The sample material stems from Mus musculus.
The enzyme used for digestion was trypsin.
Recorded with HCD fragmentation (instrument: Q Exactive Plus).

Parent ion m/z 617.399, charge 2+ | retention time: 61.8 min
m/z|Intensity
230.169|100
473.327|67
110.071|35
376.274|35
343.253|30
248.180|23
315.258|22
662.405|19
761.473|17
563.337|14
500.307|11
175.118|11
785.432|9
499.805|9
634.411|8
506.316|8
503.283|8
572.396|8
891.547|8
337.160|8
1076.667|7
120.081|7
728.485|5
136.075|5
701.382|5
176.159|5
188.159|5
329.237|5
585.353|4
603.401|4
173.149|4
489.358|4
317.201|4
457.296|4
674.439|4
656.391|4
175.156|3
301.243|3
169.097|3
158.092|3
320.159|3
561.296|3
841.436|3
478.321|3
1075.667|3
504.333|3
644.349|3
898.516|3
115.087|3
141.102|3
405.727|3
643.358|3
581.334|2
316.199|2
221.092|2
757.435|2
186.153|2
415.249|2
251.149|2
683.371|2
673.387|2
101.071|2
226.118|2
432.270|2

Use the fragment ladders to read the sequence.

The neutral mass is 1232.783 Da for the 2+ precursor at m/z 617.399.

Take water plus a proton (19.018) as the start and read the y series from the C-terminus:
y1 376.274: +357.256 = K(+229.16)
y2 473.327: +97.053 = P
y3 572.396: +99.069 = V
y 728.485: +156.089 = maybe R, or G + V; order not shown
y 891.547: +163.062 = Y
Remainder from the last y ion to MH+: 342.24 = L/I with the terminal +229.16

b ions, from the N-terminus, starting at a proton (1.007):
b1 343.253: +342.246 = L/I with the terminal +229.16
b2 506.316: +163.063 = Y
b3 563.337: +57.021 = G
b4 662.405: +99.068 = V
b5 761.473: +99.068 = V
The last b ion falls 454.31 short of MH+ minus water, which corresponds to maybe K(+229.16) + P; order not shown

It matches (+229.16)-IYGVVPK(+229.16), which is 1232.790 Da by calculation. Telling L from I takes more than these masses.

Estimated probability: 99%
Labelled peaks: 136.075: imm Y | 221.092: internal YG | 230.169: intact tag | 315.258: a1 | 320.159: internal YGV | 343.253: b1 | 376.274: y1 | 473.327: y2 | 478.321: a2 | 506.316: b2 | 563.337: b3 | 572.396: y3 | 634.411: a4 | 662.405: b4 | 728.485: y5 | 761.473: b5 | 891.547: y6